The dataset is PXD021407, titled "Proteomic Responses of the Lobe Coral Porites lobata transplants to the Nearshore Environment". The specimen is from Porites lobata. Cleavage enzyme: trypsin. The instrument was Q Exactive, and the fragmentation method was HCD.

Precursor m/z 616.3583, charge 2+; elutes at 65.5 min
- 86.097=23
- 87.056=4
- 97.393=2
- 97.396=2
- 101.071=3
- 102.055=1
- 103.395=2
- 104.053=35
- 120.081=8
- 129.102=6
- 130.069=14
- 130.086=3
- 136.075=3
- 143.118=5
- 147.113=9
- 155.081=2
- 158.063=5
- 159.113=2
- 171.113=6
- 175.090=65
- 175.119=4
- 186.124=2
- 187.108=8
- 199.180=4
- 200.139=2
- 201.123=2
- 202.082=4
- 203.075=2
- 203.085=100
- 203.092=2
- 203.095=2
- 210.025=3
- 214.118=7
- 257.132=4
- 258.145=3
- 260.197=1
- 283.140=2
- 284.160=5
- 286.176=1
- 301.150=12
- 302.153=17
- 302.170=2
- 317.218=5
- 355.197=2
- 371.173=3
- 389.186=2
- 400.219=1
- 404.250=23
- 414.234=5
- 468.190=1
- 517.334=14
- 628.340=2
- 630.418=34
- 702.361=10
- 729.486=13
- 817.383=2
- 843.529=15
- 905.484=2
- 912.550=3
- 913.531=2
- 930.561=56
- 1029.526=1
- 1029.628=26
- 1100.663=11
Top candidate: MAVSNVLISGLK (almost certain)
PTMs: none; Monoisotopic mass: 1230.7006 Da; Precursor mass error: +1.2 ppm; Protein: SUMO-activating enzyme subunit 1 (PLOB_00023558, A0ABN8NMJ0); Residues the ladder does not order: none
Identified fragments: 203.09 is b2 | 175.09 is a2 | 930.56 is y9 | 104.05 is imm. M | 630.42 is y6 | 1029.63 is y10 | 404.25 is y4 | 86.10 is imm. L/I | 302.15 is b3 | 843.53 is y8 | 517.33 is y5 | 729.49 is y7 | 301.15 is VSN internal | 1100.66 is y11 | 147.11 is y1 | 187.11 is VS internal | 214.12 is NV internal | 129.10 is y1-H2O | 171.11 is AV internal | 414.23 is SNVL internal | 143.12 is AV-CO internal | 317.22 is y3 | 87.06 is imm. N | 202.08 is SN internal | 912.55 is y9-H2O | 258.15 is AVS internal | 130.09 is y1-NH3 | 371.17 is b4-H2O | 913.53 is y9-NH3 | 186.12 is NV-CO internal | 159.11 is VS-CO internal | 201.12 is IS internal | 389.19 is b4 | 283.14 is VSN-H2O internal | 260.20 is y2 | 400.22 is VSNV internal